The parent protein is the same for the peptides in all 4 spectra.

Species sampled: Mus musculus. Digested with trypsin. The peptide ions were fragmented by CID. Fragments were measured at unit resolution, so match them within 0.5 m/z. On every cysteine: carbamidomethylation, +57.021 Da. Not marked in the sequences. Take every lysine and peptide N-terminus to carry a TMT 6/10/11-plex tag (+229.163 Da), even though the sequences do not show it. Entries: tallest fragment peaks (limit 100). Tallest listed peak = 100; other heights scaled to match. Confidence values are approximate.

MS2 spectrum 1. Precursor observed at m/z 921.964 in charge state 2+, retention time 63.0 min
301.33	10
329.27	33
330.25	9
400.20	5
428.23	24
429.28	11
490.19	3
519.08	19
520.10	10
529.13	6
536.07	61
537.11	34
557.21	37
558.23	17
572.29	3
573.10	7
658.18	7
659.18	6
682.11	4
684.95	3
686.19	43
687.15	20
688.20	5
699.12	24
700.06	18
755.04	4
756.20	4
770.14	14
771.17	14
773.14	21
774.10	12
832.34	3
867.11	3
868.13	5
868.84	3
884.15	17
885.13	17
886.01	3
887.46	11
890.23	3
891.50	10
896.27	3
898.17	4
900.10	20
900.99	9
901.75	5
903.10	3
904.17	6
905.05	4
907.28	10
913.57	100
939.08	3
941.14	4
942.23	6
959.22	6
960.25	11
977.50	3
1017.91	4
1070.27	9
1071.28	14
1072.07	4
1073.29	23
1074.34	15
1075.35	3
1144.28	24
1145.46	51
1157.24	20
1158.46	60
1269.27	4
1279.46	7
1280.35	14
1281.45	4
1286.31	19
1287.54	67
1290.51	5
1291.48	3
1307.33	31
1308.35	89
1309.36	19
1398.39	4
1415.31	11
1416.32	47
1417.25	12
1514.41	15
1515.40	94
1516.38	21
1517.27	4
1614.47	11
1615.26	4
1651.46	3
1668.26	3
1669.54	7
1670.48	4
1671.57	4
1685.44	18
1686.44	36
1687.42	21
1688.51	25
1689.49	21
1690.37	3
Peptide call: VVEESWNAYPYTR
Chance of being right: 99%
Marked peaks: 913.57 is precursor-17^2, 536.07 is y_4, 686.19 is b_4, 557.21 is b_3, 329.27 is b_1, 1307.33 is b_9, 699.12 is y_5, 1144.28 is b_8, 428.23 is b_2, 1073.29 is b_7, 773.14 is b_5, 1157.24 is y_9, 687.15 is b_4 13C, 1286.31 is y_10, 519.08 is y_4-17, 558.23 is b_3 13C, 884.15 is y_7, 1514.41 is y_12, 1074.34 is b_7 13C, 770.14 is y_6, 774.10 is b_5 13C, 1415.31 is y_11, 1070.27 is y_8, 1279.46 is a_9, 658.18 is a_4, 529.13 is a_3, 959.22 is b_6, 400.20 is a_2, 1290.51 is b_9-17, 1269.27 is y_10-17, 682.11 is y_5-17, 941.14 is b_6-18, 1398.39 is y_11-17, 867.11 is y_7-17, 1651.46 is b_12-17, 1291.48 is b_9-17 13C

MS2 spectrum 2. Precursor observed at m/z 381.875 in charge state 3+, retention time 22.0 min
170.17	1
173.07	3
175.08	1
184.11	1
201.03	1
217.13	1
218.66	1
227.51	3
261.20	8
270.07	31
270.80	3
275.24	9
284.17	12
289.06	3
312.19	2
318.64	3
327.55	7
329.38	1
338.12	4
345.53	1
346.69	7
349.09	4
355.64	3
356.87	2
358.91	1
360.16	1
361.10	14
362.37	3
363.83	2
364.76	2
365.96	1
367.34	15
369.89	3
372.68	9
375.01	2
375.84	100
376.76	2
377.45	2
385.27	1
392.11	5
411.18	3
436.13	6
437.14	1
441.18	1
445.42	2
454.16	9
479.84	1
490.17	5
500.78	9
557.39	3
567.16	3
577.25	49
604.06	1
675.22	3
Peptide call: HSISEWR
Chance of being right: 99%
Marked peaks: 375.84 is precursor-18^3, 577.25 is y_4, 367.34 is b_1, 361.10 is y_2, 284.17 is b_3^2, 275.24 is b_3-18^2, 454.16 is b_2, 327.55 is b_4^2, 436.13 is b_2-18, 392.11 is b_5^2, 490.17 is y_3, 289.06 is y_4^2, 437.14 is b_2-18 13C

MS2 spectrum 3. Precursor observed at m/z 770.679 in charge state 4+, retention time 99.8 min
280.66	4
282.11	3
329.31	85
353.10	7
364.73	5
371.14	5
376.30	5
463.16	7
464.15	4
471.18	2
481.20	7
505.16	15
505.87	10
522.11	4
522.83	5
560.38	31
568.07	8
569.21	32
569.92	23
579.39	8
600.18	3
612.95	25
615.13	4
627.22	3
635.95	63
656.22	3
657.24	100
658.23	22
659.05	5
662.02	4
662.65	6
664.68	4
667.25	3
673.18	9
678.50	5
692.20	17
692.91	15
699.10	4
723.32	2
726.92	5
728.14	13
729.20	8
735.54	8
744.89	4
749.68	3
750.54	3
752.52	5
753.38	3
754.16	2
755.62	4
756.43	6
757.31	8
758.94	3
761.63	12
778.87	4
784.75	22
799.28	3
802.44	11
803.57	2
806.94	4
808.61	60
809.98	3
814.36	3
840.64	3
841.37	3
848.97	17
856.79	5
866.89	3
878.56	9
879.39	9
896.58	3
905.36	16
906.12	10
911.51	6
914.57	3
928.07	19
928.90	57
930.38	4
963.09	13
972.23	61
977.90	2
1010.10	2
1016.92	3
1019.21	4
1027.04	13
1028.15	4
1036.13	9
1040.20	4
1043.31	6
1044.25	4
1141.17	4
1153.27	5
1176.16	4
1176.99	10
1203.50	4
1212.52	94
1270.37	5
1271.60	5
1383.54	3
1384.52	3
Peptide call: VASSVEQLNIIEDEVSQPLAAPPSK
Chance of being right: 99%
Marked peaks: 657.24 is y_4, 1212.52 is b_21^2, 329.31 is b_1, 635.95 is b_10^2, 972.23 is b_16^2, 928.90 is b_15^2, 569.21 is y_9^2, 560.38 is y_3, 612.95 is y_10^2, 658.23 is y_4 13C, 784.75 is y_13^2, 848.97 is y_14^2, 905.36 is y_15^2, 1027.04 is b_17-18^2, 963.09 is b_16-18^2, 802.44 is b_6, 1176.99 is b_20^2, 879.39 is b_14^2, 673.18 is b_5, 1036.13 is b_17^2, 579.39 is b_9^2, 757.31 is b_12^2, 463.16 is y_2, 376.30 is y_1, 726.92 is y_12^2, 930.38 is b_7, 1019.21 is y_17^2, 803.57 is b_6 13C

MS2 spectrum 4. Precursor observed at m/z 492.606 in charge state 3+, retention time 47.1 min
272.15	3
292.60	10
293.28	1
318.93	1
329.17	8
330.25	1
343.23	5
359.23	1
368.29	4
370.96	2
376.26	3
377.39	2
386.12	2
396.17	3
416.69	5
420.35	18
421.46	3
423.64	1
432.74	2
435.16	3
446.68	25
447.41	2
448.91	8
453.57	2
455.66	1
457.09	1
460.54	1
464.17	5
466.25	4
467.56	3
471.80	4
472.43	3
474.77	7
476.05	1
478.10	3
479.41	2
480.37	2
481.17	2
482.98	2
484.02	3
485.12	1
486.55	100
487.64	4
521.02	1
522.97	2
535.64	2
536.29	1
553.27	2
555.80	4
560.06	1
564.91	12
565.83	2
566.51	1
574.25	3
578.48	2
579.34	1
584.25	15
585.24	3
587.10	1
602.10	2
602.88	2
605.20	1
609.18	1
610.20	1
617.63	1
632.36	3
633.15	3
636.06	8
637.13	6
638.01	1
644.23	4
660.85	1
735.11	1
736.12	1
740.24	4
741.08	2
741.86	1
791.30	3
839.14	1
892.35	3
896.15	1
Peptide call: EVSVFTPSQPR
Chance of being right: 98%
Marked peaks: 446.68 is b_6^2, 584.25 is y_5, 292.60 is y_5^2, 343.23 is y_6^2, 416.69 is y_7^2, 644.23 is b_4, 466.25 is y_8^2, 892.35 is b_6, 585.24 is y_5 13C, 791.30 is b_5, 272.15 is y_2

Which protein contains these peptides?
Membrane-associated phosphatidylinositol transfer protein 2 (Pitpnm2, Q6ZPQ6).

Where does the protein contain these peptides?
VVEESWNAYPYTR (84-96), HSISEWR (320-326), VASSVEQLNIIEDEVSQPLAAPPSK (394-418), EVSVFTPSQPR (962-972).

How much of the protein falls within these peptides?
56 of its 1335 residues (4%).